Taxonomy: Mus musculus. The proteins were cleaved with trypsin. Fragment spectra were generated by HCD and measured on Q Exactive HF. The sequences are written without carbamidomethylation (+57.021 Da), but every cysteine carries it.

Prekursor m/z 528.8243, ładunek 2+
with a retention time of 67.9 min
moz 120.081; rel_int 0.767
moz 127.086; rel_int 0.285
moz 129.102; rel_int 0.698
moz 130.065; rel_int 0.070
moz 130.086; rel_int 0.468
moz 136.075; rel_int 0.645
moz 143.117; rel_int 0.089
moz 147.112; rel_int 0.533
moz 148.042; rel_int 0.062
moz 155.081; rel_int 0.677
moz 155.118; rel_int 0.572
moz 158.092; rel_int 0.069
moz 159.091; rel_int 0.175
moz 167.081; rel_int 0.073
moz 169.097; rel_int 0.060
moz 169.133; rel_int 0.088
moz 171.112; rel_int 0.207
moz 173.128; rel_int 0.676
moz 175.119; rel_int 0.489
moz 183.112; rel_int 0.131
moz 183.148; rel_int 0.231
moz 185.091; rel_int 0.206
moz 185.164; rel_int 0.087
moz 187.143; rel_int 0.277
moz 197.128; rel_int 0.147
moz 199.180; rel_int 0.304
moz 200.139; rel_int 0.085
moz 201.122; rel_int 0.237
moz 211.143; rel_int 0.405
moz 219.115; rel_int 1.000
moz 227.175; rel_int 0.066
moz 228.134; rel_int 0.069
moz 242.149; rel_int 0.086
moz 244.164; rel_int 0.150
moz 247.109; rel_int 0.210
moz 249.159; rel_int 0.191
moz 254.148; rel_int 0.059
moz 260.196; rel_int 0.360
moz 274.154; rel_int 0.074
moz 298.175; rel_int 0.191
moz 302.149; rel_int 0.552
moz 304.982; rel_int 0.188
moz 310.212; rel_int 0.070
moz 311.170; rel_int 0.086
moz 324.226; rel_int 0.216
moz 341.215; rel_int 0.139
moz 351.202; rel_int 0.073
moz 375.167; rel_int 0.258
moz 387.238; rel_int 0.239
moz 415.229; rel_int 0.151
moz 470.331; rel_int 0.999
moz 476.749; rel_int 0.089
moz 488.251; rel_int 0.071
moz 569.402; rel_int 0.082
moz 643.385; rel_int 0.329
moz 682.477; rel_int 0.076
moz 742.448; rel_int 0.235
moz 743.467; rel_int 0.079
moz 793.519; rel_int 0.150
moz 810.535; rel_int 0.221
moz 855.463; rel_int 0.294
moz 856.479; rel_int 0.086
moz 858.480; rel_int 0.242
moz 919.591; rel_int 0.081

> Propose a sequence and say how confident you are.
M(ox)VQLVPLLK, probability 99%

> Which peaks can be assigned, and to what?
129.102,y1-18
130.086,y1-17
147.112,y1
183.112,b2-64
219.115,a2
247.109,b2
260.196,y2
310.212,LVP internal
311.170,b3-64
324.226,PLL internal
341.215,VQL internal
375.167,b3
470.331,y4
488.251,b4
569.402,y5
682.477,y6
793.519,y7-17
810.535,y7